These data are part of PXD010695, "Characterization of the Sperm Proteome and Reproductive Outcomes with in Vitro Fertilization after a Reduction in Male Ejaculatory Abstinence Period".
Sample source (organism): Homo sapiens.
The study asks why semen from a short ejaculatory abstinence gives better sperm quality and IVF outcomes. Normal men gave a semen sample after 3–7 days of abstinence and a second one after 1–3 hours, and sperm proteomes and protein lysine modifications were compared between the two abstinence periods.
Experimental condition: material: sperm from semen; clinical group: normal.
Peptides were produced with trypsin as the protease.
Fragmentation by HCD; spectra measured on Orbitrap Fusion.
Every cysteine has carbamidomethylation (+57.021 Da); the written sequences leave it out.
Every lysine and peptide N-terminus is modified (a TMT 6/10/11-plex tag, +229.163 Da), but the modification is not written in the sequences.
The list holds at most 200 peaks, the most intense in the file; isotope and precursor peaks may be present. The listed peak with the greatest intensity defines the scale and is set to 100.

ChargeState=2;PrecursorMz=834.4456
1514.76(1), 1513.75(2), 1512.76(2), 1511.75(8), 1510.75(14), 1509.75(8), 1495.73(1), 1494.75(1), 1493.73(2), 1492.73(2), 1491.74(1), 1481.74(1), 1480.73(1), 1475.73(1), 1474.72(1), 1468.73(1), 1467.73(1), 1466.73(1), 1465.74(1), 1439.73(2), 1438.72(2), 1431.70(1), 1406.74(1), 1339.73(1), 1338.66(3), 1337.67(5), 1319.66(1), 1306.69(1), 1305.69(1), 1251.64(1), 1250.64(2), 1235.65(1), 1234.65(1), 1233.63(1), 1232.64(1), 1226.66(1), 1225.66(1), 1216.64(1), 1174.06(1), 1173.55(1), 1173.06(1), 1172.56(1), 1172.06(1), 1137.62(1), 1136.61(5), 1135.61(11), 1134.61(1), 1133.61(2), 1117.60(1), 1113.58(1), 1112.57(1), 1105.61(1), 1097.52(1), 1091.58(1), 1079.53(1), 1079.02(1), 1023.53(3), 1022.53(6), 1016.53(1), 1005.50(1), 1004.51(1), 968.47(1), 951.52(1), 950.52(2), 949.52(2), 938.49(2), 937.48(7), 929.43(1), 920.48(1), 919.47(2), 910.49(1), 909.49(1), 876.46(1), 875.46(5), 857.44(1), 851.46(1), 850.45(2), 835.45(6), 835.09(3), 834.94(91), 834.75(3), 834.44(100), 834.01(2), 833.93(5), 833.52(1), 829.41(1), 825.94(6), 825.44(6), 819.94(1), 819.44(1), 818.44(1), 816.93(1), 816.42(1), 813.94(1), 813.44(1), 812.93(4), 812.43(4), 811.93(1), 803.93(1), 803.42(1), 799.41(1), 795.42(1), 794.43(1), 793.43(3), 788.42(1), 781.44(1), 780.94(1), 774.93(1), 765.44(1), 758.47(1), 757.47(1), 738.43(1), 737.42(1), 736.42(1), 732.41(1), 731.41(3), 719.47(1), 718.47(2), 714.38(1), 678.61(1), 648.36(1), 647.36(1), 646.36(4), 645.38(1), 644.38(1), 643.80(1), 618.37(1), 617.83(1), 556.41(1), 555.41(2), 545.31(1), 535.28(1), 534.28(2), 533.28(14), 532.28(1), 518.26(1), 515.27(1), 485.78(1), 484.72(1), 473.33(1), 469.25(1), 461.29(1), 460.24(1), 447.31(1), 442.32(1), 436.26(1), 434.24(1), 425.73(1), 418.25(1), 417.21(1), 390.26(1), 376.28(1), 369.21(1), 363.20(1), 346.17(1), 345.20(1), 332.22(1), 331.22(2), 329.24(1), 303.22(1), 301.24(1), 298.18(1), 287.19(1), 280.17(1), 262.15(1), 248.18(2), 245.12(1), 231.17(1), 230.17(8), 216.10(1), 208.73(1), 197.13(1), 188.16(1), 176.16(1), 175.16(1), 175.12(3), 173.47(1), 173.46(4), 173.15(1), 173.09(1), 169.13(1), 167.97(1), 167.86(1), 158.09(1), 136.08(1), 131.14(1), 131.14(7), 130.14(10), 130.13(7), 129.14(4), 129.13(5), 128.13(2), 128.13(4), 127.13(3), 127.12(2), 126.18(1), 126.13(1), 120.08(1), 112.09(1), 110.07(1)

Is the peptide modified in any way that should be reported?
No modification to report.

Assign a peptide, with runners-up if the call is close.
TSDIFGSPVTATSR
Match probability: 99%

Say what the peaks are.
y1 at 175.12, y2 at 262.15, y3 at 363.20, y4 at 434.24, y7 at 731.41, y8 at 818.44, y9 at 875.46, y10 at 1022.53, y11 at 1135.61, y12 at 1250.64, y13 at 1337.67, b1 at 331.22, b2 at 418.25, b3 at 533.28, b4 at 646.36, b5 at 793.43, b6 at 850.45, b7 at 937.48, b9 at 1133.61, b10 at 1234.65, b11 at 1305.69, b12 at 1406.74, y1-NH3 at 158.09, y2-NH3 at 245.12, y3-NH3 at 346.17, y4-NH3 at 417.21, y5-NH3 at 518.26, y7-NH3 at 714.38, y9-H2O at 857.44, y10-H2O at 1004.51, y10-NH3 at 1005.50, y11-H2O at 1117.60, y12-H2O at 1232.64, y13-H2O at 1319.66, b3-H2O at 515.27, b7-H2O at 919.47, b8-H2O at 1016.53, b10-H2O at 1216.64, a1 at 303.22, a2 at 390.26, a4 at 618.37, a5 at 765.44, a7 at 909.49, a9 at 1105.61, precursor-H2O++ at 825.44, precursor++ at 834.44, internal PV-CO at 169.13, internal TA at 173.09, internal PV at 197.13, internal PVT-H2O at 280.17, internal PVT at 298.18, internal PVTA at 369.21, Imm-R-NH3 at 112.09, Imm-F at 120.08, whole tag at 230.17, tag reporter at 126.13, tag reporter at 127.12, tag reporter at 127.13, tag reporter at 128.13, tag reporter at 128.13, tag reporter at 129.13, tag reporter at 129.14, tag reporter at 130.13, tag reporter at 130.14, tag reporter at 131.14, tag reporter at 131.14, whole tag M+1 at 231.17, b1 M+1 at 332.22, b3 M+1 at 534.28, b3 M+2 at 535.28, b4 M+1 at 647.36, y7 M+1 at 732.41, b5 M+1 at 794.43, precursor-H2O++ M+1 at 825.94, precursor++ M+1 at 834.94, precursor++ M+2 at 835.45, b6 M+1 at 851.46, y9 M+1 at 876.46, a7 M+1 at 910.49, b7-H2O M+1 at 920.48, b7 M+1 at 938.49, y10 M+1 at 1023.53, b9 M+1 at 1134.61, y11 M+1 at 1136.61, y11 M+2 at 1137.62, b10 M+1 at 1235.65, y12 M+1 at 1251.64, b11 M+1 at 1306.69, y13 M+1 at 1338.66

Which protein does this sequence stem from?
Jupiter microtubule associated homolog 2 (JPT2, Q9H910), residues 91 to 104.

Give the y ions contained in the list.
y1, y2, y3, y4, y7, y8, y9, y10, y11, y12 and y13.

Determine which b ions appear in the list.
b1, b2, b3, b4, b5, b6, b7, b9, b10, b11 and b12.

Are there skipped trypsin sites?
Missed cleavages: none.